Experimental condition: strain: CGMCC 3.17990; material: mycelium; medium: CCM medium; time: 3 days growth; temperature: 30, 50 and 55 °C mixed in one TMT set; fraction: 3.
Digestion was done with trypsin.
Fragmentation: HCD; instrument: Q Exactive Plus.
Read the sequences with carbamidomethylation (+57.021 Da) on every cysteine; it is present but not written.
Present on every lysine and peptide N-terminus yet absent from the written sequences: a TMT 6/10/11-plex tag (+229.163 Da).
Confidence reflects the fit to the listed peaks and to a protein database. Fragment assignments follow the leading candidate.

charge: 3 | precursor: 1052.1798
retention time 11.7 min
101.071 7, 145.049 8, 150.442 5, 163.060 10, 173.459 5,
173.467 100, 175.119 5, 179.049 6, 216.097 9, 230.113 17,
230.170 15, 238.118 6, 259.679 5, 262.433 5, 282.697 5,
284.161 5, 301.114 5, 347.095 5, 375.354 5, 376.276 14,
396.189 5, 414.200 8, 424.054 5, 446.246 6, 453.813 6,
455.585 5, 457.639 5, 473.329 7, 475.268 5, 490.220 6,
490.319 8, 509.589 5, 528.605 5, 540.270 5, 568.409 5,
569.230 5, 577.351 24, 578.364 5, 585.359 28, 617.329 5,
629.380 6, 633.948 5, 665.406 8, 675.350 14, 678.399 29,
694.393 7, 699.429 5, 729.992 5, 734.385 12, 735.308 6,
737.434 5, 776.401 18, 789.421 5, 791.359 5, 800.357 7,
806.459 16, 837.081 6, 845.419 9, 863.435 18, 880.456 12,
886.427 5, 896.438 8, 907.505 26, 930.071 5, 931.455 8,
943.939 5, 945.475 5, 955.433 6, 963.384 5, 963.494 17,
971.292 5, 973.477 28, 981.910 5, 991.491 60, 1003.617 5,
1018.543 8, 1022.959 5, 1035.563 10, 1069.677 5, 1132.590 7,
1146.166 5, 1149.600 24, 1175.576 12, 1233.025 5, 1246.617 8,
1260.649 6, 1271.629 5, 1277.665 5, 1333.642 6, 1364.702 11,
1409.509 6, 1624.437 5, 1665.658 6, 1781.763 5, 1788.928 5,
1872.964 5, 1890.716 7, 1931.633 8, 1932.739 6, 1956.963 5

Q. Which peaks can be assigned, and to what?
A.
m/z 376.276: y1+
m/z 490.319: y2+
m/z 577.351: y3+
m/z 678.399: y4+
m/z 806.459: y5+
m/z 907.505: y6+
m/z 1035.563: y7+
m/z 1149.600: y8+
m/z 1277.665: y9+
m/z 1364.702: y10+
m/z 446.246: b2+
m/z 675.350: b4+
m/z 776.401: b5+
m/z 863.435: b6+
m/z 991.491: b7+
m/z 1175.576: b9+
m/z 1246.617: b10+
m/z 1333.642: b11+
m/z 1018.543: y7-NH3+
m/z 1132.590: y8-NH3+
m/z 1260.649: y9-NH3+
m/z 845.419: b6-H2O+
m/z 973.477: b7-H2O+
m/z 963.494: a7+
m/z 414.200: internal TSQP
m/z 101.071: immonium Q
m/z 230.170: whole tag

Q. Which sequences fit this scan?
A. SETQTSQPSASSQNQSQNQTQTSNK [confident]

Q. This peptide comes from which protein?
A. Uncharacterized protein (CTHT_0013360, G0S1F0, Chaetomium thermophilum), residues 335 to 359.

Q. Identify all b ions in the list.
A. b2, b4, b5, b6, b7, b9, b10 and b11.

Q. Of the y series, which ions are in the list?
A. y1, y2, y3, y4, y5, y6, y7, y8, y9 and y10.